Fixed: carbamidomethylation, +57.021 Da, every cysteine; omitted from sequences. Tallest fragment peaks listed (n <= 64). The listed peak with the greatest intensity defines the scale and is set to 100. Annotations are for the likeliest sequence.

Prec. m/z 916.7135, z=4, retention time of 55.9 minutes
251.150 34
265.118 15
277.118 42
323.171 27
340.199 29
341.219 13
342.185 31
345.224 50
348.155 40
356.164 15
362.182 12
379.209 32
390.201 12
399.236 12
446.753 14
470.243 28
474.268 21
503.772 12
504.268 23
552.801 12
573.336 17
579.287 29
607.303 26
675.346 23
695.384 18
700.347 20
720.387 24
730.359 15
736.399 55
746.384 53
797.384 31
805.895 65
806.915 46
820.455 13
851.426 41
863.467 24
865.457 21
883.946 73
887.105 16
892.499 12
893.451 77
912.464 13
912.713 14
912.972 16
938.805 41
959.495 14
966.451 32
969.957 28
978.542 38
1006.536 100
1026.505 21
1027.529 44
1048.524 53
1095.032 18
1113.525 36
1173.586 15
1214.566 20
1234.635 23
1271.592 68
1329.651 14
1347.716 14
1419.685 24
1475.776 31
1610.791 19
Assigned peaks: 345.224 y_3, 474.268 y_4, 573.336 y_5, 736.399 y_6, 851.426 y_7, 966.451 y_8, 1113.525 y_9, 1214.566 y_10, 1271.592 y_11, 700.347 y_12(2+), 1610.791 y_14, 805.895 y_14(2+), 969.957 y_17(2+), 1026.505 y_18(2+), 1095.032 y_19(2+), 730.359 y_19(3+), 1329.651 y_23(2+), 399.236 b_3, 675.346 b_5, 746.384 b_6, 893.451 b_7, 1006.536 b_8, 503.772 b_8(2+), 1234.635 b_10, 1347.716 b_11, 1475.776 b_12, 806.915 b_13(2+), 863.467 b_14(2+), 1027.529 b_17(2+), 797.384 y_14-17(2+), 865.457 a_7, 978.542 a_8, 912.464 precursor-17(4+), 251.150 int(HI), 277.118 int(EF), 340.199 int(PNK), 342.185 int(LPM), 348.155 int(FEA), 379.209 int(LQH), 390.201 int(LEF), 470.243 int(PMLQ), 607.303 int(PMLQH), 720.387 int(PMLQHI), 912.713 precursor-17(4+) iso1
Ranking:
- RLEFEAFLPMLQHIVNDPNKGTFDDYVEGLR	99%
Theoretical neutral mass: 3662.8192 Da; Mass error: +1.6 ppm; Share of listed intensity explained: 76%

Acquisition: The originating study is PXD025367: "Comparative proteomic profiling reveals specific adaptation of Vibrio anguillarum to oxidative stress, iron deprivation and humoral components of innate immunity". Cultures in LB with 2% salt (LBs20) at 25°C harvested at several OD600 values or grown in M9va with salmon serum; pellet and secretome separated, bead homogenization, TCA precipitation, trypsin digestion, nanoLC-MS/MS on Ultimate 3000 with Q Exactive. Conditions of this sample: organism: Vibrio anguillarum. The protease used was trypsin. Spectra were recorded on Q Exactive using HCD fragmentation.